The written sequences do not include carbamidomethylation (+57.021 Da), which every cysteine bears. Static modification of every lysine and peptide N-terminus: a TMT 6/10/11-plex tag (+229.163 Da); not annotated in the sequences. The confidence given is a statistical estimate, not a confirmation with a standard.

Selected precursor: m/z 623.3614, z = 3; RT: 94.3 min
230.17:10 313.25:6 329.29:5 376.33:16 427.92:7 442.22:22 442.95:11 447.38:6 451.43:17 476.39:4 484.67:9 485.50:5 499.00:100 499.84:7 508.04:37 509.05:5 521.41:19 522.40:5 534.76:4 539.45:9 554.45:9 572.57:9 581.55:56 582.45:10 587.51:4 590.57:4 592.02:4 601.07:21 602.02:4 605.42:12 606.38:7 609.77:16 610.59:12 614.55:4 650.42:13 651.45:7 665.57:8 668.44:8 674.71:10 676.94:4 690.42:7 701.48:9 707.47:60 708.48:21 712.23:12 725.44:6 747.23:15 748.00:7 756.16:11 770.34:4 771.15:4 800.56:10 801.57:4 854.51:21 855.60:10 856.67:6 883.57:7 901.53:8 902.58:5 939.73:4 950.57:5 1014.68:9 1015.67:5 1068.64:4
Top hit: none found
Neutral mass: 1867.062 Da

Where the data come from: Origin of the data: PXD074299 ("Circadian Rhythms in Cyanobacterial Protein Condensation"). Species of origin: Synechococcus elongatus PCC 7942 = FACHB-805. Conditions of this sample: strain: PCC 7942; time: dusk; extract: insoluble pellet fraction. The proteins underwent trypsin digestion. Recorded with CID fragmentation (instrument: Orbitrap Fusion Lumos). Fragment tolerance: 0.5 m/z.